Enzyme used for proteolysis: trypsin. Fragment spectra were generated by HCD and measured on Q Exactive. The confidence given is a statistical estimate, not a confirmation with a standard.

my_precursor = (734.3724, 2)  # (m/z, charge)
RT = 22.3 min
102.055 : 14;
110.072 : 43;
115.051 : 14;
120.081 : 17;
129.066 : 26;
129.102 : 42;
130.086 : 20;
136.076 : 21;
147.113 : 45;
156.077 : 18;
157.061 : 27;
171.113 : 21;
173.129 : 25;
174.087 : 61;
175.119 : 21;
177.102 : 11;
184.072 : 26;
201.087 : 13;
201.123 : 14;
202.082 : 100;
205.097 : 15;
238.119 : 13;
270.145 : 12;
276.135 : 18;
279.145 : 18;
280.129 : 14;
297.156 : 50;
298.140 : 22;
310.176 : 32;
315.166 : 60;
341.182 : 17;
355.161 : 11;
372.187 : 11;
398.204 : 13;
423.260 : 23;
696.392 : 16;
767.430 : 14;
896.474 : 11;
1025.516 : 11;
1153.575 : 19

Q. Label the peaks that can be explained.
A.
- 147.113: y1
- 310.176: y2
- 423.260: y3
- 696.392: y6
- 767.430: y7
- 896.474: y8
- 1025.516: y9
- 1153.575: y11
- 202.082: b2
- 315.166: b3
- 372.187: b4
- 129.102: y1-H2O
- 130.086: y1-NH3
- 184.072: b2-H2O
- 297.156: b3-H2O
- 298.140: b3-NH3
- 355.161: b4-NH3
- 174.087: a2
- 129.066: internal GA
- 171.113: internal LG
- 173.129: internal SL-CO
- 201.087: internal AE
- 201.123: internal SL
- 102.055: imm. E
- 136.076: imm. Y

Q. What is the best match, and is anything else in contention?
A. NSLGAEEASSVLYK (secure, 99%)

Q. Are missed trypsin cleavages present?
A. None present.

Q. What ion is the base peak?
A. It is b2 at m/z 202.082: the first 2 residues (NS), charge 1+.

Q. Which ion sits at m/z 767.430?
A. The ion observed at m/z 767.430 is y7. It represents the last 7 residues (ASSVLYK), charge 1+.

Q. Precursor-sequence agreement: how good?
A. Against the calculated m/z of 734.3699, the error is +3.4 ppm.